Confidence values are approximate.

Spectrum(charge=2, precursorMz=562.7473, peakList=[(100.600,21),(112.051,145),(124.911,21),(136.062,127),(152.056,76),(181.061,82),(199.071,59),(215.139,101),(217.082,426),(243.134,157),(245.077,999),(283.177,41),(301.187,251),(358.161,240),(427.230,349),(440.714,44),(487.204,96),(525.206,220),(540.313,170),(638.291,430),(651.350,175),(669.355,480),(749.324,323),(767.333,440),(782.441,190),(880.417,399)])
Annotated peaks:
301.187	y3 +PGK
525.206	y5 +GS[Phospho]
638.291	y6 +L
767.333	y7 +E
880.417	y8 +I
440.714	y8 2+
245.077	b2 +DE
358.161	b3 +I
487.204	b4 +E
283.177	y3-H2O
427.230	y5-H3PO4
540.313	y6-H3PO4
669.355	y7-H3PO4
749.324	y7-H2O
782.441	y8-H3PO4
217.082	a2
215.139	EI-CO internal
243.134	EI internal
Suggested sequence: DEIELGS[Phospho]PGK
Estimated confidence: very strong, 99%
Other contenders: none in contention
Formula: C44H74N11O21P; Share of listed intensity explained: 88%; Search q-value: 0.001; Protein match: BTB domain-containing protein (A0A913XE87); Position in protein: 47-56; Precursor neutral mass: 1123.480 Da; Residues whose order the peaks leave open: D1-E2, G6-S7, P8-K10

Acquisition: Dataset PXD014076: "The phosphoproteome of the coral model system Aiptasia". The sample derives from Exaiptasia diaphana. Phosphoproteomics of the sea anemone Aiptasia comparing aposymbiotic (symbiont-free) and symbiotic anemones. Proteolysis was carried out with trypsin. Where isotope peaks gave a fragment's charge, it was converted to its singly charged m/z.